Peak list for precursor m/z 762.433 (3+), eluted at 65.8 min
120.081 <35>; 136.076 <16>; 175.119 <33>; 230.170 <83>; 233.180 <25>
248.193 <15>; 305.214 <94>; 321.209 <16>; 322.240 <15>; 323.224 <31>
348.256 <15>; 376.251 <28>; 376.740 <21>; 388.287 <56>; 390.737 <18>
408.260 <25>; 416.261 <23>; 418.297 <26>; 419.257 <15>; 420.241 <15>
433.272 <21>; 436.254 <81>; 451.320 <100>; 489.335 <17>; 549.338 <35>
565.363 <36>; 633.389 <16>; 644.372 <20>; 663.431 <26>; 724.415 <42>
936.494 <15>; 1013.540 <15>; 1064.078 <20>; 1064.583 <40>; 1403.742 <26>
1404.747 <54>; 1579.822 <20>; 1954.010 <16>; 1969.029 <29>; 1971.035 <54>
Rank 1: [+304.2071]-MLPTFVRSIPDGSEK[+304.2071], fairly confident
Mods: a TMTpro tag on the N-terminus and a TMTpro tag on K15
Elemental formula: C90[13C]14H171N21[15N]4O29S
Monoisotopic mass: 2284.2746 Da
Intensity explained: 33%
Backbone bonds with an ion: 5 of 14
Observed mass: 2284.277 Da
Order not shown by the fragments: P3-I9, P10-D11, G12-E14
Assignments:
451.320	y1
724.415	y4
936.494	y6
436.254	b1
549.338	b2
408.260	a1
120.081	imm F
305.214	intact tag

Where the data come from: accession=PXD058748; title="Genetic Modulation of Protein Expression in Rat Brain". The sample was prepared from Rattus norvegicus. Sample details: material: whole brain. The proteins were cleaved with trypsin. These are HCD spectra acquired on Orbitrap Fusion.